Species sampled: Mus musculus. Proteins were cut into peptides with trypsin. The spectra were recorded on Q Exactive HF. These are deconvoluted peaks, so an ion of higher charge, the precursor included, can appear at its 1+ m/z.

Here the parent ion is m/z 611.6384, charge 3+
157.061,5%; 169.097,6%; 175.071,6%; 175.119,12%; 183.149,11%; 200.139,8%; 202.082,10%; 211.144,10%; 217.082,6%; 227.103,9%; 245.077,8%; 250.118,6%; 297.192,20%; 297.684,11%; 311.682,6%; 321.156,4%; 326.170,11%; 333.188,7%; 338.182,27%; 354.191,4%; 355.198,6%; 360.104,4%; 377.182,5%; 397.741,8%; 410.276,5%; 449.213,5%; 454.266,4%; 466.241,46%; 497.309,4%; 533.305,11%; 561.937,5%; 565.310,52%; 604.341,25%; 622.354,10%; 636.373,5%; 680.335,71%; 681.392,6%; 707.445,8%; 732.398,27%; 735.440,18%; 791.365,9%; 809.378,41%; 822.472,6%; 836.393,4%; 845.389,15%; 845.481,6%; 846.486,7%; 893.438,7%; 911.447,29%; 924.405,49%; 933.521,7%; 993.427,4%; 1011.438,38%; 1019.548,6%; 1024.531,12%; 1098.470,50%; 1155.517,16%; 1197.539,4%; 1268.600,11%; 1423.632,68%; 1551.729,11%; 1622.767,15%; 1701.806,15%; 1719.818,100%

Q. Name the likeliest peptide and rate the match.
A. LPAKPEVSSDEDVQYR
Confidence in the match: 0.99

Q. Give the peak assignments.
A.
m/z 157.061: internal-SS-H2O
m/z 169.097: internal-PA
m/z 175.071: internal-SS
m/z 175.119: y1
m/z 183.149: a2
m/z 200.139: internal-AK
m/z 211.144: b2
m/z 217.082: internal-DE-CO
m/z 227.103: internal-PE
m/z 245.077: internal-DE
m/z 297.192: internal-PAK
m/z 321.156: y2-NH3
m/z 326.170: internal-PEV
m/z 338.182: y2
m/z 355.198: internal-KPE
m/z 360.104: internal-DED
m/z 410.276: b4
m/z 449.213: y3-NH3
m/z 454.266: internal-KPEV
m/z 466.241: y3
m/z 565.310: y4
m/z 622.354: internal-PAKPEV
m/z 636.373: b6
m/z 680.335: y5
m/z 707.445: a7
m/z 735.440: b7
m/z 791.365: y6-H2O
m/z 809.378: y6
m/z 822.472: b8
m/z 924.405: y7
m/z 993.427: y8-H2O
m/z 1011.438: y8
m/z 1024.531: b10
m/z 1098.470: y9
m/z 1197.539: y10
m/z 1268.600: b12
m/z 1423.632: y12
m/z 1551.729: y13
m/z 1622.767: y14
m/z 1701.806: y15-H2O
m/z 1719.818: y15

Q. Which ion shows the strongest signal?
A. The peak at m/z 1719.818 is y15: the last 15 residues (PAKPEVSSDEDVQYR), charge 1+.